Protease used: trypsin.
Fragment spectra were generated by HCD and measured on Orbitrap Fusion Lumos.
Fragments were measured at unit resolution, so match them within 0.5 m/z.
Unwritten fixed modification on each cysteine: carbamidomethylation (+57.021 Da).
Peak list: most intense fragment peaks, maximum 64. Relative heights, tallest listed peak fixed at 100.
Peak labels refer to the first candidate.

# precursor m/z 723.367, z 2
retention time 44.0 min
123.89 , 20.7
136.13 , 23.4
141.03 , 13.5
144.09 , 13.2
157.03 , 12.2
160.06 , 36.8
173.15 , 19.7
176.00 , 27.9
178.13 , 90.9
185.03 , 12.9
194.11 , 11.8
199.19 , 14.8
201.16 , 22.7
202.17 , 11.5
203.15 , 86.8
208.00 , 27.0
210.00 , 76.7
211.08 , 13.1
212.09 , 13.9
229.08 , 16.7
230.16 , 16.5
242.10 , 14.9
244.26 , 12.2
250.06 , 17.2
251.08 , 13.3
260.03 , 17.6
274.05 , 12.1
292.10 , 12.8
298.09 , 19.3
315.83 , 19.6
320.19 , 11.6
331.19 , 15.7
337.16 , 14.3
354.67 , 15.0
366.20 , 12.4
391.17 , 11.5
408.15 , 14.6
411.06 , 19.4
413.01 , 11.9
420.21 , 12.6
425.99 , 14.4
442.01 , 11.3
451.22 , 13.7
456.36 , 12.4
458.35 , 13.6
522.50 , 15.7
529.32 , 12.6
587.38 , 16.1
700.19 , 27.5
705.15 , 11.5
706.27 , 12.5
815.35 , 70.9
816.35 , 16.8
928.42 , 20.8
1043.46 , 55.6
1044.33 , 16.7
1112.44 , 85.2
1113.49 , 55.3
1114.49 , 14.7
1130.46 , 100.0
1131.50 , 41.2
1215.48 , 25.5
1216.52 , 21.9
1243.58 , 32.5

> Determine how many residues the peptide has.
Residue count: 13.

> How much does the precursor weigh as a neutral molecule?
1444.719 Da, found by subtracting 1.00728 from the m/z and multiplying the difference by 2.

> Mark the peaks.
1130.46 is b10, 203.15 is y2, 1112.44 is b10-H2O, 815.35 is b7, 1043.46 is b9, 1113.49 is b10-H2O iso1, 1131.50 is b10 iso1, 1243.58 is b11, 700.19 is b6, 928.42 is b8, 298.09 is y3-H2O, 816.35 is b7 iso1, 1044.33 is b9 iso1, 212.09 is b2-H2O, 185.03 is y2-H2O

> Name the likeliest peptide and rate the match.
DNNRSLDLDSIIA [99%]

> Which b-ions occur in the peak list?
b6, b7, b8, b9, b10 and b11.

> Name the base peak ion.
The peak at m/z 1130.46 is the ion b10, which here means the first 10 residues (DNNRSLDLDS), charge 1+.